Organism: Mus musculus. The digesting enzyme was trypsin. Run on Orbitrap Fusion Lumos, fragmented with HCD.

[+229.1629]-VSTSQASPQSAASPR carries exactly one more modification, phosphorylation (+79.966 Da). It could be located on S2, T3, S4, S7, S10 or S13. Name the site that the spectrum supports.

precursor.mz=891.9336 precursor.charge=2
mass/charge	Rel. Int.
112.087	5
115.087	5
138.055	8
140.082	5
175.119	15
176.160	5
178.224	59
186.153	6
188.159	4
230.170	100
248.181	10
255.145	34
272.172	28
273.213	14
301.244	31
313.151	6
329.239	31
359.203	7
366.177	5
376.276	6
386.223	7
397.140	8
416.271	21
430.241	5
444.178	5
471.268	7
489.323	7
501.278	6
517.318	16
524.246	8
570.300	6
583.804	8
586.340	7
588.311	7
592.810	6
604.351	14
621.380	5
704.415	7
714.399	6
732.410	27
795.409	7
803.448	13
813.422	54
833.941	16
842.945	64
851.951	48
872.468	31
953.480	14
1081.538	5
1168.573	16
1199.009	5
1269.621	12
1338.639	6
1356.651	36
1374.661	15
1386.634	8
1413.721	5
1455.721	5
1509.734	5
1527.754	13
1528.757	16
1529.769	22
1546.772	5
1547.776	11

site: S7 | peptide: [+229.1629]-VSTSQAS[+79.9663]PQSAASPR. The evidence from b4 at 604.351, b5 at 732.410 and b6 at 803.448 fits S7 and not S4. Evidence: y6 at 588.311 and y8 at 813.422. Fits S7. Does not fit S10. When tested against b3 at 517.318, b4 at 604.351 and b5 at 732.410, the placement at S7 holds and the placement at T3 does not.

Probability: 99%
Peak labels: 175.119 [y1], 272.172 [y2], 359.203 [y3], 430.241 [y4], 501.278 [y5], 588.311 [y6], 813.422 [y8], 329.239 [b1], 416.271 [b2], 517.318 [b3], 604.351 [b4], 732.410 [b5], 803.448 [b6], 255.145 [y2-NH3], 570.300 [y6-H2O], 795.409 [y8-H2O], 953.480 [y10-H3PO4], 1081.538 [y11-H3PO4], 1168.573 [y12-H3PO4], 1269.621 [y13-H3PO4], 1356.651 [y14-H3PO4], 586.340 [b4-H2O], 714.399 [b5-H2O], 872.468 [b7-H3PO4], 1413.721 [b13-H3PO4], 301.244 [a1], 489.323 [a3], 704.415 [a5], 842.945 [prec-H3PO4^2], 313.151 [int(PQS)], 112.087 [immonium R-NH3], 230.170 [cleaved tag]